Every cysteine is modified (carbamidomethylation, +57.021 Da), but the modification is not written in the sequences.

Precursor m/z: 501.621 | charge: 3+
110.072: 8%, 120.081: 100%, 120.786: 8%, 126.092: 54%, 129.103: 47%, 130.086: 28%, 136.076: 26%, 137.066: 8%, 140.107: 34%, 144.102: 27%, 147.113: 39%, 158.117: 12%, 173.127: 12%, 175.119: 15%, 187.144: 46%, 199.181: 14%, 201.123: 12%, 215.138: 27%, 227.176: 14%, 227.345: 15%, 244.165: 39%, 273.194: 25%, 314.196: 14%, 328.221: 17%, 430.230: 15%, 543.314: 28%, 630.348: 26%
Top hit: TLIILDGFSLDAPK, probability 99%
Modified residues: none; Theoretical neutral mass: 1501.8392 Da; Explained intensity: 65%; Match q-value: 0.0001; From protein: Large ribosomal subunit protein uL4 (rplD, Q1D774); Position in protein: 122-135; Precursor neutral mass: 1501.841 Da
Identified fragments:
120.081 Imm-F
129.103 y1-18
187.144 a2
244.165 y2
147.113 y1
130.086 y1-17
543.314 y5
215.138 b2
630.348 y6
328.221 b3
430.230 y4
227.176 int LI
199.181 int LI-28
173.127 int SL-28
201.123 int SL

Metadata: Organism: Myxococcus xanthus DK 1622. Conditions of this sample: strain: DK1622 derivative. Digest: trypsin. The peptides were measured on Q Exactive.